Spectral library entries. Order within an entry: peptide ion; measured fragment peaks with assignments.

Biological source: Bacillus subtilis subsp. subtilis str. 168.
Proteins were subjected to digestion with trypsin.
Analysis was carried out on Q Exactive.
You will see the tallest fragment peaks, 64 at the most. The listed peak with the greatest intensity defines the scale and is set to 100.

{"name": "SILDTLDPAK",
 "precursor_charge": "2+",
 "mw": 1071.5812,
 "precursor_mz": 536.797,
 "MZ": [110.072, 113.088, 120.081, 128.107, 129.102, 130.086, 136.076, 147.113, 155.117, 167.055, 169.098, 173.129, 175.119, 183.113, 186.123, 187.108, 192.069, 192.102, 200.140, 201.124, 224.041, 226.038, 228.135, 229.117, 299.063, 299.228, 315.203, 330.167, 345.226, 415.037, 430.228, 456.062, 543.309, 644.360, 671.662, 744.977, 759.386, 872.478],
 "int": [6, 2, 6, 6, 9, 5, 24, 11, 3, 3, 4, 100, 6, 2, 2, 4, 6, 5, 11, 31, 36, 9, 2, 3, 11, 2, 46, 4, 4, 2, 4, 2, 2, 8, 2, 3, 15, 27],
 "annotation": ["", "", "", "", "y1-H2O", "y1-NH3", "", "y1", "", "", "internal-PA", "a2", "", "b2-H2O", "", "", "", "", "y2-H2O", "b2", "", "", "", "internal-LD", "", "", "y3", "internal-LDT", "", "", "y4", "", "y5", "y6", "", "", "y7", "y8"]}
Match probability: 99%

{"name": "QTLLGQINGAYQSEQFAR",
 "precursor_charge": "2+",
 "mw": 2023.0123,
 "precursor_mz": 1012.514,
 "MZ": [101.071, 136.076, 175.119, 184.109, 185.092, 186.088, 188.139, 192.069, 194.093, 202.119, 212.103, 224.041, 227.176, 230.114, 246.156, 289.482, 299.171, 301.222, 307.178, 308.160, 315.202, 325.187, 326.171, 343.197, 393.227, 411.259, 438.271, 439.255, 456.284, 495.298, 496.276, 513.306, 521.284, 623.354, 624.340, 692.298, 736.443, 737.346, 740.656, 865.410, 866.427, 1003.502, 1004.024, 1028.476, 1099.524, 1114.967, 1156.530, 1253.574, 1254.565, 1270.581, 1272.569, 1281.540, 1366.628, 1371.709, 1383.667, 1384.653, 1420.308, 1511.713, 1512.748, 1551.716, 1568.751, 1570.722, 1681.804, 1682.776],
 "int": [13, 6, 22, 5, 9, 12, 3, 7, 7, 11, 31, 10, 7, 52, 8, 3, 34, 5, 6, 7, 6, 35, 9, 40, 6, 24, 8, 18, 10, 9, 12, 9, 18, 8, 10, 3, 5, 19, 3, 16, 6, 13, 5, 30, 6, 3, 40, 4, 4, 100, 11, 8, 4, 4, 27, 33, 4, 8, 8, 5, 58, 9, 9, 7],
 "annotation": ["a1", "imm(Y)", "y1", "", "", "internal-GQ", "", "", "", "a2", "b2-H2O", "", "internal-LL", "b2", "y2", "", "internal-LGQ", "", "", "", "a3", "b3-H2O", "b3-NH3", "b3", "y3", "", "b4-H2O", "b4-NH3", "b4", "b5-H2O", "b5-NH3", "b5", "y4", "b6-H2O", "b6-NH3", "", "b7-H2O", "y6", "", "y7", "", "p-H2O++", "", "y8", "y9", "", "y10", "y11-NH3", "", "y11", "", "", "y12-NH3", "", "y12", "", "", "y13", "", "y14-NH3", "y14", "", "y15", ""]}
Match probability: 99%

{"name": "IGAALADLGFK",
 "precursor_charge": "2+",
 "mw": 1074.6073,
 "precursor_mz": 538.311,
 "MZ": [120.081, 123.671, 130.391, 143.118, 147.111, 171.112, 210.723, 241.509, 242.149, 242.345, 285.190, 301.061, 317.074, 351.203, 447.102, 464.288, 543.847, 614.329, 650.348, 763.427, 962.527, 963.544],
 "int": [13, 13, 12, 20, 11, 87, 100, 11, 41, 11, 19, 25, 11, 22, 13, 15, 12, 13, 28, 41, 52, 20],
 "annotation": ["imm(F)", "", "", "a2", "y1", "b2", "", "", "b3", "", "", "", "", "y3", "", "y4", "", "", "y6", "y7", "y10", ""]}
Match probability: 99%

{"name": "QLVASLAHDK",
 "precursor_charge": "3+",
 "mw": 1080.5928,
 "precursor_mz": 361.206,
 "MZ": [101.071, 102.056, 110.072, 120.081, 129.066, 129.103, 130.086, 143.118, 145.097, 147.113, 150.057, 159.076, 171.113, 173.092, 173.129, 175.119, 177.102, 177.124, 183.149, 185.129, 185.166, 191.118, 196.145, 197.129, 205.097, 209.103, 212.117, 214.155, 219.113, 224.139, 231.134, 233.164, 234.145, 244.130, 253.093, 260.197, 261.157, 262.140, 305.182, 306.159, 323.209, 326.208, 327.239, 344.217, 359.242, 388.255, 390.199, 394.245, 399.199, 426.304, 435.201, 463.266, 470.239, 472.326, 481.275, 499.286, 503.280, 516.316, 548.287, 583.321, 619.329, 640.331, 670.351, 741.392],
 "int": [11, 4, 12, 100, 6, 36, 12, 12, 34, 24, 4, 7, 6, 10, 8, 36, 51, 24, 8, 6, 7, 43, 12, 27, 5, 10, 12, 6, 8, 13, 5, 3, 6, 3, 10, 7, 13, 10, 3, 16, 6, 6, 9, 9, 5, 9, 9, 4, 13, 5, 7, 6, 15, 9, 5, 10, 25, 9, 21, 5, 7, 4, 7, 5],
 "annotation": ["a1", "", "imm(H)", "", "", "y1-H2O", "y1-NH3", "", "", "y1", "", "", "", "", "", "", "", "", "", "", "", "", "", "", "", "", "", "a2", "", "b2-H2O", "", "", "", "y2-H2O", "", "", "", "y2", "", "", "b3-H2O", "", "", "", "", "", "", "b4-H2O", "y3", "", "", "", "y4", "", "b5-H2O", "b5", "", "", "", "y5", "", "", "y6", "y7"]}
Match probability: 99%